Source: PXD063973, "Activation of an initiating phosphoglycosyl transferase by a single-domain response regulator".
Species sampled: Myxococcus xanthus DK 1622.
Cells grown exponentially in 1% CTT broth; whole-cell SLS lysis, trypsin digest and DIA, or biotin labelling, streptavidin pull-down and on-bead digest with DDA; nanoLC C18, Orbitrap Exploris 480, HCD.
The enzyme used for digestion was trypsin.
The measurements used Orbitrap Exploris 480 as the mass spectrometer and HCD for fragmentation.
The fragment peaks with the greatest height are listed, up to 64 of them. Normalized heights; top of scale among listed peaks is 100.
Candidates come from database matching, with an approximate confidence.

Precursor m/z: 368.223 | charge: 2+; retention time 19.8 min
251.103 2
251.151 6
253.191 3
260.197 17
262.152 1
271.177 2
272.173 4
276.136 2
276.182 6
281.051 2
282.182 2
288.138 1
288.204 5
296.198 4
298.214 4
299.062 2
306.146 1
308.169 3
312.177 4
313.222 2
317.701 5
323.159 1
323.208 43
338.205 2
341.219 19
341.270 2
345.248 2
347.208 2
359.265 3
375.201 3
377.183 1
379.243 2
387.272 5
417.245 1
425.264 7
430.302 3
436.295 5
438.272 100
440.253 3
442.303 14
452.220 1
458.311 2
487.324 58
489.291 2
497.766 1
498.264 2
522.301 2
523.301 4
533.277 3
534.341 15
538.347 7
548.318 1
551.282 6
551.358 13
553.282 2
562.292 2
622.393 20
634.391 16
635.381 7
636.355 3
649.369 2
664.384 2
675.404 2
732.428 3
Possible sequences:
#1 TFGAVLK, very strong, 98%
Modified residues: none; Share of listed intensity explained: 27%; Backbone bonds with an ion: 5 of 6; Organism: Myxococcus xanthus; Stretches of unproven order: L6-K7
Fragment assignments:
m/z 260.197: y2
m/z 276.136: internal-FGA
m/z 288.138: b3-H2O
m/z 306.146: b3
m/z 317.701: y6^2+
m/z 341.219: internal-GAVL
m/z 359.265: y3
m/z 375.201: internal-FGAV
m/z 377.183: b4
m/z 430.302: y4
m/z 487.324: y5
m/z 634.391: y6